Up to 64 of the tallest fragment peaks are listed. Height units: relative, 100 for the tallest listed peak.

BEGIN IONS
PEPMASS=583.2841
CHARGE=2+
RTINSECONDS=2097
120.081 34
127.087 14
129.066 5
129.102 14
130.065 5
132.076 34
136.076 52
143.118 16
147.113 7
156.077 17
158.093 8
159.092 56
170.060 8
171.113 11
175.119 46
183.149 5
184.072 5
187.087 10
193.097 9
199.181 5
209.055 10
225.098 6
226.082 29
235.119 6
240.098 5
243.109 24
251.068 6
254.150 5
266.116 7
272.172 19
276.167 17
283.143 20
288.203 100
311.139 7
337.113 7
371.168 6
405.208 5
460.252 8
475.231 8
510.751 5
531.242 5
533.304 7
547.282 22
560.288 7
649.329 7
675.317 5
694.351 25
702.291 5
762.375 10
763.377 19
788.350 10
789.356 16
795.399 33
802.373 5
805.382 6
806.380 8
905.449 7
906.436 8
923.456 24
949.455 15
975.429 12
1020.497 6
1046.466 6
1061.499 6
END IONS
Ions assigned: 175.119 -> y1, 288.203 -> y2, 460.252 -> y4, 547.282 -> y5, 694.351 -> y6, 795.399 -> y7, 923.456 -> y8, 243.109 -> b2, 371.168 -> b3, 158.093 -> y1-NH3, 905.449 -> y8-H2O, 906.436 -> y8-NH3, 225.098 -> b2-H2O, 226.082 -> b2-NH3, 120.081 -> imm F
Best match: NQQTFSGDLR
Confidence: 99%
Competing matches: -
PTMs: none | Monoisotopic mass: 1164.5523 Da | Error: +1.1 ppm | Backbone bonds with an ion: 7 of 9 | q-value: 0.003 | Taxon: Echinicola pacifica | Observed mass: 1164.554 Da

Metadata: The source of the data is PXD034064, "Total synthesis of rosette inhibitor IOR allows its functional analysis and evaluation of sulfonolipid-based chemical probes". Digested with trypsin.